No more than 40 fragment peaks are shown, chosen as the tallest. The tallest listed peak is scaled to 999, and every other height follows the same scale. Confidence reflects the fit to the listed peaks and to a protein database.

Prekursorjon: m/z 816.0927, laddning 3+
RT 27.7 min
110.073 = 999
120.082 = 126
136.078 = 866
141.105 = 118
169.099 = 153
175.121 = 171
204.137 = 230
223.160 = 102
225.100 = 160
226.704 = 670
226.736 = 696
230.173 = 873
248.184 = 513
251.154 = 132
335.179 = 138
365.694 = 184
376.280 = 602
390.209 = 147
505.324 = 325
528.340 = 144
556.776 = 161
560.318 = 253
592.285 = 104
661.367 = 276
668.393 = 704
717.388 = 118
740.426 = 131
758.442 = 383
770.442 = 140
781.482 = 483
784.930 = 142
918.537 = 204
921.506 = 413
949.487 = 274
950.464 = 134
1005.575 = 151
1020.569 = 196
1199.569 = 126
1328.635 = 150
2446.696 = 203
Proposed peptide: [+229.1629]-C[+57.0215]GLTSSNYSELSHLYEK[+229.1629]
Confidence: 99%
Formula: C101[13C]8H170N24[15N]2O35S | Share of listed intensity explained: 56% | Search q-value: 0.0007 | Measured neutral mass: 2445.256 Da | Order not fixed by the main ion series: G2-L3, S5-N7, Y8-S9
Explained peaks: y1 at 376.280, y2 at 505.324, y3 at 668.393, y4 at 781.482, y5 at 918.537, y6 at 1005.575, b1 at 390.209, b3 at 560.318, b4 at 661.367, b7 at 949.487, b9 at 1199.569, b10 at 1328.635, int. HL-CO at 223.160, int. SH at 225.100, int. HL at 251.154, H immonium at 110.073, Y immonium at 136.078, cleaved tag at 230.173

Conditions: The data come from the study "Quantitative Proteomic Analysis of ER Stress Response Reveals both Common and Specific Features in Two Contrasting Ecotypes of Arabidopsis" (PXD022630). The sample was taken from Arabidopsis thaliana. The sample: material: whole seedlings. The digesting enzyme was trypsin. Fragmentation by HCD; spectra measured on Q Exactive.